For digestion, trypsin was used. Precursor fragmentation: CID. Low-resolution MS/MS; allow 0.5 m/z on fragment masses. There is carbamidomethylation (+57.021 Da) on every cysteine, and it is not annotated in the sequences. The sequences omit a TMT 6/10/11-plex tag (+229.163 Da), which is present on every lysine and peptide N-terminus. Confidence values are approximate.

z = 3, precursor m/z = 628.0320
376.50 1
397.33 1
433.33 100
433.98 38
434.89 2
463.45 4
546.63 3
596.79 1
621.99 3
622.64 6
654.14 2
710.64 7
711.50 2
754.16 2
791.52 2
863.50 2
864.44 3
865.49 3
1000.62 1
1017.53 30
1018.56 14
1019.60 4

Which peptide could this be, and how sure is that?
  KYDPETNLSK [0.99]

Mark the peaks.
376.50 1 n/a
397.33 1 n/a
433.33 100 b3 2+
433.98 38 n/a
434.89 2 n/a
463.45 4 y2
546.63 3 b5 2+
596.79 1 n/a
621.99 3 n/a
622.64 6 n/a
654.14 2 b7 2+
710.64 7 b8 2+
711.50 2 n/a
754.16 2 n/a
791.52 2 y5
863.50 2 n/a
864.44 3 n/a
865.49 3 b3
1000.62 1 n/a
1017.53 30 y7
1018.56 14 y7 M+1
1019.60 4 n/a

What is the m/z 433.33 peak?
m/z 433.33 = b3 2+; the first 3 residues (KYD), charge 2+.

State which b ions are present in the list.
b3, b5, b7 and b8.